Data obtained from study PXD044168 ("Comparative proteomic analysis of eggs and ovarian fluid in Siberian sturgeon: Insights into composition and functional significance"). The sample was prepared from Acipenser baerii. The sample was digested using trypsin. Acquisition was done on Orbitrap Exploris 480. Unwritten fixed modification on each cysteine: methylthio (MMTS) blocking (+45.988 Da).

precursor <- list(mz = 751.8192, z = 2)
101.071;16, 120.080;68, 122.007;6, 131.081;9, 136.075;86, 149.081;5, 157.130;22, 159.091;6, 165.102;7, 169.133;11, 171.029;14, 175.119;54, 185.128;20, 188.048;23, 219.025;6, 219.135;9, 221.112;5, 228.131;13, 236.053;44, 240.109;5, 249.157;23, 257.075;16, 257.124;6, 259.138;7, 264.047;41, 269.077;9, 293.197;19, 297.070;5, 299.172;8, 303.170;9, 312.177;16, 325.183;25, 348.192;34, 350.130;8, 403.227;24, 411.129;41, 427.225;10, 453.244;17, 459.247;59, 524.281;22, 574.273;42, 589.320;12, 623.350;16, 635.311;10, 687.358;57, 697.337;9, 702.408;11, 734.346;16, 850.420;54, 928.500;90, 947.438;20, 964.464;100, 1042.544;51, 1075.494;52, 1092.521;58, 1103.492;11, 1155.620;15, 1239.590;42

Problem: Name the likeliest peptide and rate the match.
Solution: NCFQNYLDFHR [99%]

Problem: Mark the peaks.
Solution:
  101.071 imm(Q)
  120.080 imm(F)
  136.075 imm(Y)
  175.119 y1
  236.053 a2
  264.047 b2
  269.077 CF-CO internal
  297.070 CF internal
  312.177 y2
  459.247 y3
  574.273 y4
  687.358 y5
  850.420 y6
  947.438 y7-NH3
  964.464 y7
  1075.494 y8-NH3
  1092.521 y8
  1239.590 y9

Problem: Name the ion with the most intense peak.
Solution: The ion observed at m/z 964.464 is y7. It represents the last 7 residues (NYLDFHR), charge 1+.

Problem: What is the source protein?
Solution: Cytochrome c oxidase subunit (Cox6b1, A0AAD8FRN8, Acipenser oxyrinchus), residues 29 to 39.

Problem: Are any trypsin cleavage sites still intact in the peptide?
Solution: None present.